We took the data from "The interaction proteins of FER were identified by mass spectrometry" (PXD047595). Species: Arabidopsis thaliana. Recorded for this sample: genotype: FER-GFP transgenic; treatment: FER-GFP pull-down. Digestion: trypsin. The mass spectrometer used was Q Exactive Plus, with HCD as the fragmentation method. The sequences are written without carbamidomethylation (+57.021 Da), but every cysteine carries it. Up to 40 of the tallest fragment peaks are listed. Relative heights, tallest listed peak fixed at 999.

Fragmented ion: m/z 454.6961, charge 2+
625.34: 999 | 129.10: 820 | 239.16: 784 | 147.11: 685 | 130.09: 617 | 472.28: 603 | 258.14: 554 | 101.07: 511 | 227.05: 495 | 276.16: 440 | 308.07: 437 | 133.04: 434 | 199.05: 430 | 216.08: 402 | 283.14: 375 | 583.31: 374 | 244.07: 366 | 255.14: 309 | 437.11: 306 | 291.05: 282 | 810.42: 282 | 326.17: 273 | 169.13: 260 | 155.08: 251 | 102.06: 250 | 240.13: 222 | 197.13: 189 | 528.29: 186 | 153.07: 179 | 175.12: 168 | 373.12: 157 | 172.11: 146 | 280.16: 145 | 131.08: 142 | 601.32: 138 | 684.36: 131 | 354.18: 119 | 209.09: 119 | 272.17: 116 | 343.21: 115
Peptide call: CM[Oxidation]EPVEK
Conf.: confident, 99%
Mods: oxidation on M2
Elemental formula: C36H61N9O14S2
Cleavages seen: 4 of 6
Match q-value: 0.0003
Neutral mass: 907.378 Da
Peaks accounted for:
102.06 → imm E
129.10 → y(1)-H2O
130.09 → y(1)-NH3
133.04 → a(1)
147.11 → y(1)
244.07 → b(2)-CH4SO
258.14 → y(2)-H2O
276.16 → y(2)
308.07 → b(2)
326.17 → int EPV
373.12 → b(3)-CH4SO
437.11 → b(3)
472.28 → y(4)
583.31 → y(5)-H2O
601.32 → y(5)
684.36 → y(6)-CH4SO